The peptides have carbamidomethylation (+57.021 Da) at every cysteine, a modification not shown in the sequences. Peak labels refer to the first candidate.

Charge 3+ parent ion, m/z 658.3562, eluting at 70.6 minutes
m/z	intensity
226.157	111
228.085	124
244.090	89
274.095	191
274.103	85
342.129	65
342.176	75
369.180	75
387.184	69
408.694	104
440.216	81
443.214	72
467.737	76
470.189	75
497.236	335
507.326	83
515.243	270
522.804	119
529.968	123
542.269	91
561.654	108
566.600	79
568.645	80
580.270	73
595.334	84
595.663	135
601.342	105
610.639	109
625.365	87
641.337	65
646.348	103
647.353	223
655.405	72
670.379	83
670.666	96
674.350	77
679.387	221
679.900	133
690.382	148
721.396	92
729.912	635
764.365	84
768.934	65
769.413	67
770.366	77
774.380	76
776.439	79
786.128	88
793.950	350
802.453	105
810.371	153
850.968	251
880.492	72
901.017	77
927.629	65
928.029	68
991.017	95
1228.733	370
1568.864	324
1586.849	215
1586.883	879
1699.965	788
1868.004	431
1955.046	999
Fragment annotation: 802.453 y7; 522.804 y9^2 +NK; 1228.733 y11 +AL; 679.387 y12^2 +E; 729.912 y13^2 +T; 1586.883 y14 +Q; 793.950 y14^2; 1699.965 y15 +L; 901.017 y16^2 +T; 274.103 b3 +DGT; 387.184 b4 +L; 515.243 b5 +Q; 670.379 y12-18^2; 721.396 y13-17^2; 1568.864 y14-18; 369.180 b4-18; 497.236 b5-18
Candidate peptides:
  DGTLQTEALNKLNELSVK | very likely
Mods: none
Molecular formula: C84H145N23O31
Precursor error: -0.5 ppm
Share of listed intensity explained: 45%
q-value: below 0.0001
Source protein: Uncharacterized metal-binding protein YceD, DUF177 family (SAMN05444388_111147, A0A1M5TIU1)
Residues: 137-154
Neutral mass: 1972.047 Da
Order not shown by the fragments: D1-G2, A8-L9, N10-K11, L12-K18

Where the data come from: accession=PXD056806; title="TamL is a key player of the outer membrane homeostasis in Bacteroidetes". Species of origin: Flavobacterium johnsoniae. The study asks what the TamA-like lipoprotein TamL does in the Bacteroidota Flavobacterium johnsoniae, using an IPTG-controlled TamL depletion strain. Cells were grown with IPTG (TamL expressed) or without it (TamL depleted), and outer membrane fractions and outer membrane vesicles were compared by label-free proteomics, with lipidomics and pull-downs as further analyses. Sample conditions: medium: CYE medium. For digestion, trypsin was used. Instrument of acquisition: timsTOF Pro.